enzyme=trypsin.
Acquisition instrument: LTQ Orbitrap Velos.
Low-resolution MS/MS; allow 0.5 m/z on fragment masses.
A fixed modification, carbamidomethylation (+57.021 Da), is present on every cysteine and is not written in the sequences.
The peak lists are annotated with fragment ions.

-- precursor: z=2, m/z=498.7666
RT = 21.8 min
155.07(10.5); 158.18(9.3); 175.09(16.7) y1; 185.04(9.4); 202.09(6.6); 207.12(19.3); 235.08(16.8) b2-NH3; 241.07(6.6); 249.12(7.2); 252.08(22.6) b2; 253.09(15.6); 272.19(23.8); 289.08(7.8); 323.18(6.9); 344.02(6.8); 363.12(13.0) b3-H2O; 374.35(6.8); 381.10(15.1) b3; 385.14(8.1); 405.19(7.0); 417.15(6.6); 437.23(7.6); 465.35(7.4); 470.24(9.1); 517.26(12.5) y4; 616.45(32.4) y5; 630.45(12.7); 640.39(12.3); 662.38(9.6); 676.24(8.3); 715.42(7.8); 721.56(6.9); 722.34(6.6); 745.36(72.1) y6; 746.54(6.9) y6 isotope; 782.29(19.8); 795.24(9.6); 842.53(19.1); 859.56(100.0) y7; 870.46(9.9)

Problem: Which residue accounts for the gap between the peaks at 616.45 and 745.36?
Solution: The peaks are 128.91 apart, matching glutamate (E) with residue mass 129.04.

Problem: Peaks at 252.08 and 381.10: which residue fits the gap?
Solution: That is a gap of 129.02, so it matches glutamate (E) (residue mass 129.04).

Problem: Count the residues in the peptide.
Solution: Its length is 8 residues.

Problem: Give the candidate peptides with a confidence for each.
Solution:
- HNEVQTIR - 0.99

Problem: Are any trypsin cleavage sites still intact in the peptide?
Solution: There are none.

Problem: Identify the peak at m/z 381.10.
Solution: Peak at m/z 381.10, assigned b3: the first 3 residues (HNE), charge 1+.

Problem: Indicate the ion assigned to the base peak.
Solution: m/z 859.56: y7, the last 7 residues (NEVQTIR), charge 1+.

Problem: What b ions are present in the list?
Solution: b2 and b3.